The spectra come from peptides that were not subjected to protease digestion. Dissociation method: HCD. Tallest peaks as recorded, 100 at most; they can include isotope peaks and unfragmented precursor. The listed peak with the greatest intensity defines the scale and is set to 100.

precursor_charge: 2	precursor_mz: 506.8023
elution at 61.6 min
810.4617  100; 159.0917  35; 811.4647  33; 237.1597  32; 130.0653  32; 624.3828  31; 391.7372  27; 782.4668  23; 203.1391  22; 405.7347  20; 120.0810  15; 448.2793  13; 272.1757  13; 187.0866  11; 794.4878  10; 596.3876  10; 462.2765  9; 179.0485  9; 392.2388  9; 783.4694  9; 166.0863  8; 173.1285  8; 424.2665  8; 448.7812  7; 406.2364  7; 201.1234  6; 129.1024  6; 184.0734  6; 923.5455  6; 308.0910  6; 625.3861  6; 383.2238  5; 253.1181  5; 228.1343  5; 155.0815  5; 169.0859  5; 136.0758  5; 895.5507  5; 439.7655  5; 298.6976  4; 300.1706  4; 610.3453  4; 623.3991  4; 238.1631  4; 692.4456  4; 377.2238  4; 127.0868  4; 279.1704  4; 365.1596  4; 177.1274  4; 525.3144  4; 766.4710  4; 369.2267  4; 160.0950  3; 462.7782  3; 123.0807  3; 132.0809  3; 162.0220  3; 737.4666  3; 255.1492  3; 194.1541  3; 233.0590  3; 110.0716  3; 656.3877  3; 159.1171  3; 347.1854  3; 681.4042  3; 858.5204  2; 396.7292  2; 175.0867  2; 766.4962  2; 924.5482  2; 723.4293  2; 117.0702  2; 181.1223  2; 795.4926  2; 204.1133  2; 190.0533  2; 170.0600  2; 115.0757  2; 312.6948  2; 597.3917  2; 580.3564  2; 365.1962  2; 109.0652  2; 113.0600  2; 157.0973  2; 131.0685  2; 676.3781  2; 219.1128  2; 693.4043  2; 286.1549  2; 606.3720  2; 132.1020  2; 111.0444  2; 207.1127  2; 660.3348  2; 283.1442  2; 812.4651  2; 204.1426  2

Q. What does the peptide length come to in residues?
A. 9 residues long.

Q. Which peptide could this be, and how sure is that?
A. {"GPLRTVWIA": 0.99}

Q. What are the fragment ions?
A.
* 203.1391 = y2
* 858.5204 = y7
* 155.0815 = b2
* 424.2665 = b4
* 525.3144 = b5
* 624.3828 = b6
* 312.6948 = b6++
* 810.4617 = b7
* 405.7347 = b7++
* 923.5455 = b8
* 462.2765 = b8++
* 606.3720 = b6-H2O
* 396.7292 = b7-H2O++
* 127.0868 = a2
* 596.3876 = a6
* 782.4668 = a7
* 895.5507 = a8
* 159.0917 = imm(W)
* 160.0950 = imm(W) iso1
* 204.1426 = y2 iso1
* 406.2364 = b7++ iso1
* 462.7782 = b8++ iso1
* 597.3917 = a6 iso1
* 625.3861 = b6 iso1
* 783.4694 = a7 iso1
* 811.4647 = b7 iso1
* 812.4651 = b7 iso2
* 924.5482 = b8 iso1

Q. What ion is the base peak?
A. The signal at m/z 810.4617 corresponds to b7, namely the first 7 residues (GPLRTVW), charge 1+.

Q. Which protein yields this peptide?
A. Serine/arginine-rich splicing factor 7 (Srsf7, Q8BL97), residues 64 to 72.

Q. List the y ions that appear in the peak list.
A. y2 and y7.